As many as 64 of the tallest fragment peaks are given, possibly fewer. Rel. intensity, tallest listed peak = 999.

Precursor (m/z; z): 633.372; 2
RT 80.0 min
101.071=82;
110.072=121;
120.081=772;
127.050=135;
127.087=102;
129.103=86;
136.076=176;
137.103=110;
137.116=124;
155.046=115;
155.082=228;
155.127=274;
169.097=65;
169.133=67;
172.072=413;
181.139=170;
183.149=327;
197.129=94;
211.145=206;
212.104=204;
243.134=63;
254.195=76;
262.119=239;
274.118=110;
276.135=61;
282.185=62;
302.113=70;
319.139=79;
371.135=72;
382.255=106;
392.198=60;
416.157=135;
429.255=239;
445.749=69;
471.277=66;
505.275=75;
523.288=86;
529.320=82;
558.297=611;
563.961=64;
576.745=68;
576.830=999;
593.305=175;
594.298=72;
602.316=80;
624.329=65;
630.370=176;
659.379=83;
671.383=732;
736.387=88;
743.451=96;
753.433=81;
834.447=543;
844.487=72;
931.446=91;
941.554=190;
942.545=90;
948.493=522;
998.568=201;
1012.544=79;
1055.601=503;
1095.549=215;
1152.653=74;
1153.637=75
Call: LPGGPTLTFQVK[Label:13C(6)15N(2)]
Estimated probability: 99%
Lower-ranked matches: none found
Elemental formula: C53[13C]6H96N12[15N]2O16 | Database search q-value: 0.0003 | Protein: Suppressor of SWI4 1 homolog (PPAN, Q9NQ55) | Residues: 102-113 | Neutral mass: 1264.729 Da | Residues the ladder does not order: P5-T6
Peak identities:
101.071	immonium Q
120.081	immonium F
137.116	y1-H2O
155.127	y1
183.149	a2
211.145	b2
212.104	internal PGG
254.195	y2
382.255	y3
471.277	y8 2+
505.275	b6-H2O
523.288	b6
529.320	y4
576.830	y11 2+
630.370	y5
743.451	y6
941.554	y8
998.568	y9
1012.544	b10
1055.601	y10
1152.653	y11

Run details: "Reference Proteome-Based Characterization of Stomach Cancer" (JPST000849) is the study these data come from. The sample was obtained from Homo sapiens. Recorded for this sample: strain: SNU-1; material: cells; health: stomach cancer; fraction: fraction 7. Proteolytic enzyme: trypsin. Precursors were fragmented using HCD; instrument: Q Exactive.